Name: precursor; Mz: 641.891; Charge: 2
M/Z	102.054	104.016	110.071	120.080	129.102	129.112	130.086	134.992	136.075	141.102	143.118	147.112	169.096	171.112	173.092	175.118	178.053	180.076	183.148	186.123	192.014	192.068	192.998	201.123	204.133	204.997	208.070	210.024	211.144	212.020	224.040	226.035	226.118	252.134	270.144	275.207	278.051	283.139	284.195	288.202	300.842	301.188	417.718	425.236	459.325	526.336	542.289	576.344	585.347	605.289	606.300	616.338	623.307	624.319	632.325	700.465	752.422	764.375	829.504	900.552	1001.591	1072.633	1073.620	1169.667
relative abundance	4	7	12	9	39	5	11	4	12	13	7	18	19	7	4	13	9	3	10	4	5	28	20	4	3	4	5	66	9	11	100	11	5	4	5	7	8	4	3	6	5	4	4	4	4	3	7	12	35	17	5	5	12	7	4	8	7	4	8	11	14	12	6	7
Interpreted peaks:
147.11 → y(1) +K
275.21 → y(2) +K
459.33 → y(4) +AI
700.47 → y(7) +GLA
829.50 → y(8) +E
900.55 → y(9) +A
1001.59 → y(10) +T
1072.63 → y(11) +A
1169.67 → y(12) +P
585.35 → y(12)++
211.14 → b(2) +IP
129.10 → y(1)-H2O
130.09 → y(1)-NH3
576.34 → y(12)-H2O++
183.15 → a(2)
252.13 → PAT-H2O internal
270.14 → PAT internal
102.05 → imm E
Call: IPATAEGLAAIKK
Match confidence: 99%
Mods: none; Chemical formula: C58H103N15O17; Share of listed intensity explained: 30%; Neutral mass: 1281.767 Da

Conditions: Proteins were proteolysed with trypsin. The mass spectrometer used for acquisition was Q Exactive HF.